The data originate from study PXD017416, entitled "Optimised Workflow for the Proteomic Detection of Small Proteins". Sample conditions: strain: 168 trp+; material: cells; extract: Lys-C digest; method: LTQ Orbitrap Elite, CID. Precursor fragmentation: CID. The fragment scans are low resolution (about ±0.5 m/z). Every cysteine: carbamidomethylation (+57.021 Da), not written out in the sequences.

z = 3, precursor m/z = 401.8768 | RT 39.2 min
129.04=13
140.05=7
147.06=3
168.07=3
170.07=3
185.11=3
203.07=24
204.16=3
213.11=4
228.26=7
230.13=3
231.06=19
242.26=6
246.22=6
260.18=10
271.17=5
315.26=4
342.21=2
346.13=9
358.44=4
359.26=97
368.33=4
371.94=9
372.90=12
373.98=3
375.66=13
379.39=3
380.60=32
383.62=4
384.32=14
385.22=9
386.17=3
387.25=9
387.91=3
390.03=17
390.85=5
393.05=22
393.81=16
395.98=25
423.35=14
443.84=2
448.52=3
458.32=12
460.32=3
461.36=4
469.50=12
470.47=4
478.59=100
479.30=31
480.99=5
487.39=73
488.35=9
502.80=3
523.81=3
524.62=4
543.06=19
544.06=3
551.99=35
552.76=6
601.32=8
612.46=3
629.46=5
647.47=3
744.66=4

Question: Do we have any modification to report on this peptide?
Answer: No.

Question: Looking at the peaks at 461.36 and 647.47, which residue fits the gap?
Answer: Delta = 186.11; match: tryptophan (W) (residue mass 186.08).

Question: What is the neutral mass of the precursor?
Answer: Take the m/z, subtract 1.00728, multiply what remains by 3, and you get 1202.609 Da.

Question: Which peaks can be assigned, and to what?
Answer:
147.06 y1 +K
461.36 y3 +WK
647.47 y4 +W
372.90 y5^2 +P
423.35 y6^2 +T
487.39 y7^2 +Q
551.99 y8^2 +E
231.06 b2 +TE
359.26 b3 +Q
460.32 b4 +T
129.04 y1-H2O
213.11 b2-H2O
203.07 a2
395.98 precursor-H2O^3

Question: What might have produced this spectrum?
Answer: TEQTPWWKK (99%)

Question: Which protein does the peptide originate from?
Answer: Trehalose-6-phosphate hydrolase (treA, P39795), residues 3 to 11.

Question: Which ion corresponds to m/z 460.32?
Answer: Assignment for m/z 460.32: b4, i.e. the first 4 residues (TEQT), charge 1+.

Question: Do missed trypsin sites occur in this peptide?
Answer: The peptide has 1, after K8.

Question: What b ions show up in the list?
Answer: b2, b3 and b4.